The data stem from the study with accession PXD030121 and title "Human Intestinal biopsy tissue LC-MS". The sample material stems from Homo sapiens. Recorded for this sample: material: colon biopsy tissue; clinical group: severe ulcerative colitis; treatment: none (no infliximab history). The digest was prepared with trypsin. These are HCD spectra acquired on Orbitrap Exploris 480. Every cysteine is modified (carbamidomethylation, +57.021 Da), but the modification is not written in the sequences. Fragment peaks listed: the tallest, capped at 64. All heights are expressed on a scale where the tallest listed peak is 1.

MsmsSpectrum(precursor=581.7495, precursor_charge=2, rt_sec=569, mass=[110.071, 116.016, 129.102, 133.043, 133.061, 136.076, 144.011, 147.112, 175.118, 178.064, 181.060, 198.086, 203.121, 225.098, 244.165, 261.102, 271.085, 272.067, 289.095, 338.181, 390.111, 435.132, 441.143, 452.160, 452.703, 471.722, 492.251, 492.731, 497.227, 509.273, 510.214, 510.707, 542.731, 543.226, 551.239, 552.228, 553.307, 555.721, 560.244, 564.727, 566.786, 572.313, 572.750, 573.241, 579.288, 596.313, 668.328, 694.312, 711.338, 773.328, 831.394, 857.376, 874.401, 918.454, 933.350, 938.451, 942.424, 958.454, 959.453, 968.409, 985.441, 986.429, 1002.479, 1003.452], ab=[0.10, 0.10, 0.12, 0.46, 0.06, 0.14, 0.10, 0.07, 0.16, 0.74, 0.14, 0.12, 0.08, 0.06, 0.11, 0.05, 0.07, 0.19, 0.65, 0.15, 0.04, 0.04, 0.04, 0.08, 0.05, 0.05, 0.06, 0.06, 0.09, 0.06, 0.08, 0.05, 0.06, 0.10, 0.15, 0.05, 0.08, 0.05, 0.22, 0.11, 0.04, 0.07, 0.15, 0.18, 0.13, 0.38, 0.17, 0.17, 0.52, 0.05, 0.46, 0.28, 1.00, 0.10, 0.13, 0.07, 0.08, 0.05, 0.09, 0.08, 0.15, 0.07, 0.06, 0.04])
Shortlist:
1. CQYDSK[Carbamyl]YR: 0.90
Modified residues: carbamylation on K6
Precursor mass error: -2.5 ppm
Intensity explained: 52%
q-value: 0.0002
Protein match: Cathepsin S (CTSS, P25774)
Protein's organism: Homo sapiens
Precursor neutral mass: 1161.484 Da
Fragment assignments: 874.401 (y6), 289.095 (b2), 711.338 (y5), 133.043 (a1), 596.313 (y4), 857.376 (y6-17), 272.067 (b2-17), 573.241 (precursor-17(2+)), 694.312 (y5-17), 175.118 (y1), 338.181 (y2), 572.750 (precursor-18(2+)), 985.441 (y7-17), 136.076 (Imm-Y), 579.288 (y4-17), 452.160 (b3), 271.085 (b2-18), 492.731 (y7-18(2+)), 492.251 (y3-17), 261.102 (a2), 435.132 (b3-17)